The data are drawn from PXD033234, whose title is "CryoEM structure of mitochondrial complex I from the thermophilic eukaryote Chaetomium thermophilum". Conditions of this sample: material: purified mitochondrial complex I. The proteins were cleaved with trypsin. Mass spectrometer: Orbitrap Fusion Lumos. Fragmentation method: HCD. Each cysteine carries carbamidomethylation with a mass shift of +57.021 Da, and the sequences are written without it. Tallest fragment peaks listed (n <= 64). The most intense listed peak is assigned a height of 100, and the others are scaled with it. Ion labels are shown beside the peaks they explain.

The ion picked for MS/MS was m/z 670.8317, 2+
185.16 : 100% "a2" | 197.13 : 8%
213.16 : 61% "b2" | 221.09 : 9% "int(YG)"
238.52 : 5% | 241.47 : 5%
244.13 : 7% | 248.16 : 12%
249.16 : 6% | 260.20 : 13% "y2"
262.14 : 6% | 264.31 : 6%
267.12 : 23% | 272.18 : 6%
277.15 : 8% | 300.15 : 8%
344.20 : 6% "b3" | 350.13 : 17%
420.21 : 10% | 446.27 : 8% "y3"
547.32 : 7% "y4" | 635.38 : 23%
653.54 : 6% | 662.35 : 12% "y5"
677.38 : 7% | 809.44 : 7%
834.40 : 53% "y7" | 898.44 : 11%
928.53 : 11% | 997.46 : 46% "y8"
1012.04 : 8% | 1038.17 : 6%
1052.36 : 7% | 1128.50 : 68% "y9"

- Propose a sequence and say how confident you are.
  LVMYGDDTWLK (secure, 99%)

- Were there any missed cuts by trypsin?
  There are none.

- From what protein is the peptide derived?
  GPI ethanolamine phosphate transferase 2 (CTHT_0070300, G0SHK1, Chaetomium thermophilum), residues 159 to 169.